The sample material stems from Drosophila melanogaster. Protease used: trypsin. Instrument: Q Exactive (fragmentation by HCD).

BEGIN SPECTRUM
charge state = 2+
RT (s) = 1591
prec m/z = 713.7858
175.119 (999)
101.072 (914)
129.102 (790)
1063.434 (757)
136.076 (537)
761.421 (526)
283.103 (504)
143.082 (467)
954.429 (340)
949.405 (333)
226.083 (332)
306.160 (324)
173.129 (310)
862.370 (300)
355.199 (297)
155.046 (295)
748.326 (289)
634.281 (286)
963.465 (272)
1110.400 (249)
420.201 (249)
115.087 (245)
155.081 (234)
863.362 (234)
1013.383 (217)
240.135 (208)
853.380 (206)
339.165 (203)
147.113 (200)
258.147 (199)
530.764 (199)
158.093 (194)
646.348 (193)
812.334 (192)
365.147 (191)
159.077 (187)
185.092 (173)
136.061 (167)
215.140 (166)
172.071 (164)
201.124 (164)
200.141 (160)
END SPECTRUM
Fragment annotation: y1 = 175.119, y2 = 306.160, y3 = 420.201, y6 = 812.334, y8 = 1013.383, b2 = 172.071, y1-NH3 = 158.093, y5-CH4SO = 634.281, y6-CH4SO = 748.326, y7-CH4SO = 862.370, y9-CH4SO = 1063.434, y9-NH3 = 1110.400, b2-NH3 = 155.046, b3-NH3 = 283.103, Q immonium = 101.072
Leading candidate: GNQNSNNM(ox)MNMR
Probability: 55%
Other possibilities: GNQNSNNMM(ox)NMR [40%]